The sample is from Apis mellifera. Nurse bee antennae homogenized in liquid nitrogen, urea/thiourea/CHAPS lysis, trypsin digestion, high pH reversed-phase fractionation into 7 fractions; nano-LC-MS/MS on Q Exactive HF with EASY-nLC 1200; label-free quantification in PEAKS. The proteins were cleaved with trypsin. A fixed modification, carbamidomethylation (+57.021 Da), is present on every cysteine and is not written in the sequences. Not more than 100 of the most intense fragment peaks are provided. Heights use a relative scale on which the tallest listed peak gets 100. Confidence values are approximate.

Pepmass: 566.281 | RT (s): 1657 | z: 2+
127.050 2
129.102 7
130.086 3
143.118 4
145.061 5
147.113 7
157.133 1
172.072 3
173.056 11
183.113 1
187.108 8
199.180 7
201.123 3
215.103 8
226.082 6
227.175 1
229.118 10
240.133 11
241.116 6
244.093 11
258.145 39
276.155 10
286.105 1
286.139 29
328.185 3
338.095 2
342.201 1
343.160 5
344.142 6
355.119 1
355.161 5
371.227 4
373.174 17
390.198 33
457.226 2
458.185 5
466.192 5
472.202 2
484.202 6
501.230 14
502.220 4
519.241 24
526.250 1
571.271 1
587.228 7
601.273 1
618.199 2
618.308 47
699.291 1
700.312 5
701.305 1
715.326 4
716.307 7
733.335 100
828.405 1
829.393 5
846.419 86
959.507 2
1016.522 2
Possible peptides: {"N(deam)GIIDVENEK": "99%"}
Modifications: deamidation on N1; Chemical formula: C47H78N12O20; Calculated monoisotopic mass: 1130.5455 Da; Bonds covered: 9 of 9; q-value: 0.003; Protein match: OBP21 (551935, A0A8U0WQH9); Order taken from the database: none
Ion assignments: {"733.335": "y6", "846.419": "y7", "618.308": "y5", "258.145": "a3", "390.198": "y3", "286.139": "b3", "519.241": "y4", "373.174": "y3-NH3", "501.230": "y4-H2O", "173.056": "b2", "244.093": "internal EN", "229.118": "internal ID", "276.155": "y2", "215.103": "internal DV", "187.108": "internal DV-CO", "199.180": "internal II-CO", "129.102": "y1-H2O", "147.113": "y1", "716.307": "y6-NH3", "344.142": "internal DVE", "226.082": "internal EN-H2O", "829.393": "y7-NH3", "145.061": "a2", "458.185": "internal DVEN", "343.160": "internal VEN", "715.326": "y6-H2O", "130.086": "y1-NH3", "328.185": "internal IDV", "201.123": "internal ID-CO", "472.202": "internal VENE", "959.507": "y8", "1016.522": "y9", "457.226": "internal IDVE", "828.405": "y7-H2O", "227.175": "internal II", "342.201": "internal IID"}